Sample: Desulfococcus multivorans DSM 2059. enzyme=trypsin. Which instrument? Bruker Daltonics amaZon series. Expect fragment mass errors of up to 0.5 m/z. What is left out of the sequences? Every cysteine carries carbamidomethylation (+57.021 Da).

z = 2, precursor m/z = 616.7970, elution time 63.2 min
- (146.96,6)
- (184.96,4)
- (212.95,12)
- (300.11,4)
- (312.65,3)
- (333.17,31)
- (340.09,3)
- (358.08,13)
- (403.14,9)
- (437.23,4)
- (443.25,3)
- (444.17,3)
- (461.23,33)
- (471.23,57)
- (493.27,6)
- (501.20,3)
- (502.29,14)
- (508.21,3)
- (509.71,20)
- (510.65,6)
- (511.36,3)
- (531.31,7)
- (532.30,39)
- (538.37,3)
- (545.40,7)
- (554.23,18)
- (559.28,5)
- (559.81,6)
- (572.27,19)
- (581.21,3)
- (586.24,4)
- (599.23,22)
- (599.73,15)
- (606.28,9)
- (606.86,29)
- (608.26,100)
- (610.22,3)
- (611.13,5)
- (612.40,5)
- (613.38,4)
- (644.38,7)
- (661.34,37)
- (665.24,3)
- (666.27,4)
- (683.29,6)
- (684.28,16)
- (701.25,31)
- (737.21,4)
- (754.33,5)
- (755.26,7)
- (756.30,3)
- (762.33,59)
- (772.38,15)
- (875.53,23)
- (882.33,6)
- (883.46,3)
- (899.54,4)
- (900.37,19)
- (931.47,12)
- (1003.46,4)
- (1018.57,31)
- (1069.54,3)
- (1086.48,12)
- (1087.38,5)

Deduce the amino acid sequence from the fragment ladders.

Precursor record: m/z 616.7970 | charge 2+ | neutral mass 1231.579 Da.

Reading the y ions from the C-terminus, with water plus a proton (19.018) as the start:
y1 146.96: +127.94 = K/Q
y2 333.17: +186.21 = W
y3 461.23: +128.06 = K/Q
y4 532.30: +71.07 = A
y5 661.34: +129.04 = E
y6 762.33: +100.99 = T
y7 875.53: +113.20 = L/I
y8 1003.46: +127.93 = K/Q
Delta (MH+ - last y): 229.13 = a gap that could be D + N, or K/Q + T

The b ions, taken from the N-terminus, build up from a proton (1.007):
b 358.08: +357.07 = residues not identified by this step
b 471.23: +113.15 = L/I
b 572.27: +101.04 = T
b 701.25: +128.98 = E
b 772.38: +71.13 = A
b 900.37: +127.99 = K/Q
b 1086.48: +186.11 = W
MH+ minus water minus the last b ion: 128.10 = K/Q

These singly charged ions give only part of the sequence: <229.13>(K/Q)LTEA(K/Q)W(K/Q). L stands for leucine or isoleucine, which have the same mass.

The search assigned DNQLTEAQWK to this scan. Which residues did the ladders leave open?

- DN: calculated 229.070, observed 229.13
Whole peptide: calculated 1231.583 Da, measured 1231.579.

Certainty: 99%
Fragment annotation: 146.96 (y1), 333.17 (y2), 461.23 (y3), 532.30 (y4), 661.34 (y5), 762.33 (y6), 875.53 (y7), 1003.46 (y8), 502.29 (y8++), 559.28 (y9++), 358.08 (b3), 471.23 (b4), 572.27 (b5), 701.25 (b6), 772.38 (b7), 900.37 (b8), 1086.48 (b9), 444.17 (y3-NH3), 644.38 (y5-NH3), 212.95 (b2-NH3), 340.09 (b3-H2O), 554.23 (b5-H2O), 683.29 (b6-H2O), 684.28 (b6-NH3), 754.33 (b7-H2O), 755.26 (b7-NH3), 882.33 (b8-H2O), 1069.54 (b9-NH3), 608.26 (precursor-H2O++), 756.30 (b7-NH3 isotope), 1087.38 (b9 isotope)